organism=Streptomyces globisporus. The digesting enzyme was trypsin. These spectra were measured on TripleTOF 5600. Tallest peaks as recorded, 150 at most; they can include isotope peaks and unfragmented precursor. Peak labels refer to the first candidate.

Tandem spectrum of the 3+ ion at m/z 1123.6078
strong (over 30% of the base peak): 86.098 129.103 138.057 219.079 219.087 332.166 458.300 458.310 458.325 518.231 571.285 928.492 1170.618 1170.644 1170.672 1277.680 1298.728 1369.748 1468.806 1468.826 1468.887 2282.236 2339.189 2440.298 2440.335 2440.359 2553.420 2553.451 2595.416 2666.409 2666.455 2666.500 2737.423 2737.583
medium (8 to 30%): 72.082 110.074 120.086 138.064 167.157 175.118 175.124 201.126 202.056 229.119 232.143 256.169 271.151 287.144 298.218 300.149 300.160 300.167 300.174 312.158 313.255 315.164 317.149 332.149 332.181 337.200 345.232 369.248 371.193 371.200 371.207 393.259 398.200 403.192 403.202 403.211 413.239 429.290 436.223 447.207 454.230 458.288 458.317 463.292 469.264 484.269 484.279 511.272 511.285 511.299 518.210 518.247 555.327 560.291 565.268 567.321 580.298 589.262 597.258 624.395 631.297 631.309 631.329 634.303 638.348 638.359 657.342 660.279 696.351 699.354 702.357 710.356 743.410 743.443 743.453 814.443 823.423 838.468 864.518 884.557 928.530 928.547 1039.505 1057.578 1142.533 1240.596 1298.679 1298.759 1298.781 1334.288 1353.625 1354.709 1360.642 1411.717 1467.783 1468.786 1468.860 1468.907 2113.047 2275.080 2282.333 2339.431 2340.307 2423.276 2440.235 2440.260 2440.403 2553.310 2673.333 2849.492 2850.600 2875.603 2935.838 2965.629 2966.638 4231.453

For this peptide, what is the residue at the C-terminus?
Arginine, symbol R.

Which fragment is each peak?
175.118 y1 +R, 232.143 y2 +G, 345.232 y3 +L, 458.310 y4 +L, 743.453 y7 +GLD, 1057.578 y10 +ENA, 1170.644 y11 +L, 1298.728 y12 +K, 1468.860 y14 +GL, 2340.307 y23, 1369.748 y27^2, 2966.638 y29 +DI, 219.079 b2 +AM(ox), 332.166 b3 +L, 403.202 b4 +A, 518.231 b5 +D, 631.309 b6 +I, 702.357 b7 +A, 928.530 b9 +IL, 555.327 y5-H2O, 454.230 b5-CH4SO, 864.518 b9-CH4SO, 2423.276 b24-H2O, 2666.409 b27-NH3, 317.149 int TGGT, 371.193 int ADIA, 413.239 int LADI, 72.082 imm V, 86.098 imm L/I

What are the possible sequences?
* AM(ox)LADIAILTGGTVISEEVGLKLENAGLDLLGR - 99%

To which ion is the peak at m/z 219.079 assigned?
The identity of the m/z 219.079 peak is b2: the first 2 residues (AM), charge 1+.

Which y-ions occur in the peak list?
y1, y2, y3, y4, y7, y10, y11, y12, y14, y23, y27 and y29.

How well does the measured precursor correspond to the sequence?
The m/z calculates to 1123.6164, so the error is -7.6 ppm.